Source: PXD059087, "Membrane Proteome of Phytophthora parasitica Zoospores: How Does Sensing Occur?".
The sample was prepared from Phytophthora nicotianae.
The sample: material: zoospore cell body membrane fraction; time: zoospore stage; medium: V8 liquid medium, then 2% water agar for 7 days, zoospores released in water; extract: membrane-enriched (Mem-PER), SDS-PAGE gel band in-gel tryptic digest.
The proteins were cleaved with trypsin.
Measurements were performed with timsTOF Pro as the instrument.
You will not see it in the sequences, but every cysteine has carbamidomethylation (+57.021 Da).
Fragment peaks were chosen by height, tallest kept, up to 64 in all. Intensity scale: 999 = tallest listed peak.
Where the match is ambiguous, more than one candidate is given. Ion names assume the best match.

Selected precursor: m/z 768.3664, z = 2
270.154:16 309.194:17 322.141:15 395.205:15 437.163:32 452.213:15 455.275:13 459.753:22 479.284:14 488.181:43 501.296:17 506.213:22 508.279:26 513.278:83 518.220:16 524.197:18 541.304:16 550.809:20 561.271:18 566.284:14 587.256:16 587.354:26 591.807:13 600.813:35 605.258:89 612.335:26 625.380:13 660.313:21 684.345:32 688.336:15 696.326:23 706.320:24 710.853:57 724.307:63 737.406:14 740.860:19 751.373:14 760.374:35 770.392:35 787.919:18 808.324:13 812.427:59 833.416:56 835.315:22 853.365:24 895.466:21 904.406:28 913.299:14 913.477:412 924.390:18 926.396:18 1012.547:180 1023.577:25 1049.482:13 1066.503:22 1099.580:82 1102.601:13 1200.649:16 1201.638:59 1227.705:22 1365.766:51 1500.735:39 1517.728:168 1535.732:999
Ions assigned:
513.278: y5
612.335: y6 +V
812.427: y8 +EA
913.477: y9 +T
1012.547: y10 +V
1099.580: y11 +S
600.813: y12++ +T
710.853: y14++ +GY
437.163: b4
524.197: b5 +S
724.307: b7 +VT
853.365: b8 +E
924.390: b9 +A
895.466: y9-H2O
591.807: y12-H2O++
605.258: b6-H2O
1535.732: parent
322.141: int(GYT)
Best candidate: DGYTSVTEAVGTAHK (0.99)
Formula: C65H102N18O25 | Theoretical neutral mass: 1534.7264 Da | Explained intensity: 65% | Backbone bonds with an ion: 9 of 14 | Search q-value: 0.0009 | Neutral mass: 1534.718 Da | Order not fixed by the main ion series: G2-Y3, G11-K15